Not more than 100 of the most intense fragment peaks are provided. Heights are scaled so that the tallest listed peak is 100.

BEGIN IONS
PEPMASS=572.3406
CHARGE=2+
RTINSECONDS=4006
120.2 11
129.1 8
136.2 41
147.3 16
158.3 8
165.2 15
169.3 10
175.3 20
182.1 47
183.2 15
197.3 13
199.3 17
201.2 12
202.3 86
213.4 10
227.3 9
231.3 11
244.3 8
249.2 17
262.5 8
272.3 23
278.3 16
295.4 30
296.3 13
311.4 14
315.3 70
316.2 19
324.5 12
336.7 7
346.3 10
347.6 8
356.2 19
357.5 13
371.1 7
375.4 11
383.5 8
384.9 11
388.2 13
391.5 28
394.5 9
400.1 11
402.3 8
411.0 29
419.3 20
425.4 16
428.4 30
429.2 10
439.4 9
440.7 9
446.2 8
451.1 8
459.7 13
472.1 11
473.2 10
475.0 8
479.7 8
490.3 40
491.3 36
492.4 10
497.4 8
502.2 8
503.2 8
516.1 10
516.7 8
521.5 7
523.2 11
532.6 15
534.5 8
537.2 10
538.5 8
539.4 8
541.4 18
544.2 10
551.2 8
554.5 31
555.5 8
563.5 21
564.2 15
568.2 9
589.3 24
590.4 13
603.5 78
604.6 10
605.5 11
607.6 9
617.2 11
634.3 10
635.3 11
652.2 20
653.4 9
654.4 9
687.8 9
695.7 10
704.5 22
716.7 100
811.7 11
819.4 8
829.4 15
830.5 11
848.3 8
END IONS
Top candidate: SNLLLLVTDR
P(correct): 99%
Formula: C50H90N14O16; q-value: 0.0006; Protein match: Voltage-dependent calcium channel subunit alpha-2/delta-4 (Cacna2d4, Q5RJF7); Position in protein: 1027-1036; Protein's organism: Mus musculus; Observed mass: 1142.667 Da
Labelled peaks:
| m/z | ion |
|---|---|
| 716.7 | y6+ |
| 202.3 | b2+ |
| 603.5 | y5+ |
| 315.3 | b3+ |
| 490.3 | y4+ |
| 428.4 | b4+ |
| 391.5 | y3+ |
| 563.5 | precursor-H2O++ |
| 175.3 | y1+ |
| 541.4 | b5+ |
| 429.2 | b4+ 13C |
| 604.6 | y5+ 13C |

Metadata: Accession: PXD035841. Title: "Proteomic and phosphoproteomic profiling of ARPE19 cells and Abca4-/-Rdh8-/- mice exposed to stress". The study covers Homo sapiens and Mus musculus. The sample: genotype: Abca4-/-Rdh8-/- double knockout; material: retina. The sample was digested using trypsin. Fragmentation was carried out by HCD, with Orbitrap Fusion Lumos as the instrument. Fragment masses are of low resolution, good to about 0.5 m/z.